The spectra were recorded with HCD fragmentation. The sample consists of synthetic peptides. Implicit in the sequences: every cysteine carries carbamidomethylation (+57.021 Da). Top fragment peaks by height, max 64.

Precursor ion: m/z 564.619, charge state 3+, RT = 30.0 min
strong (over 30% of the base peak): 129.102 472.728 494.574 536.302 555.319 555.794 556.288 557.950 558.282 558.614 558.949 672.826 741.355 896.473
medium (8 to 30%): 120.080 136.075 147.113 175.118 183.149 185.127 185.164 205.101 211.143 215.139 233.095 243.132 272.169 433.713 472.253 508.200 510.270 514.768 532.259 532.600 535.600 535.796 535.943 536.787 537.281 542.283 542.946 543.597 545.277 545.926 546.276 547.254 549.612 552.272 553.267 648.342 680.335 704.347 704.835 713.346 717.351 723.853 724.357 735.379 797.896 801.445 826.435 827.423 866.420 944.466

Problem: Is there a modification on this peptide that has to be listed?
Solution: No, none.

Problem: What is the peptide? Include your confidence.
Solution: PLHYMAIMSNKVCK
Reliability: 99%
Could also be: none in contention

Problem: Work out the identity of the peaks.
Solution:
129.102: y(1)-18
136.075: imm. Y
147.113: y(1)
183.149: a(2)
211.143: b(2)
433.713: y(7)^2
494.574: y(12)^3
558.614: precursor-18^3
558.949: precursor-18^3 13C
648.342: y(5)
672.826: y(11)^2
713.346: b(6)
735.379: y(6)
741.355: y(12)^2
797.896: y(13)^2
866.420: y(7)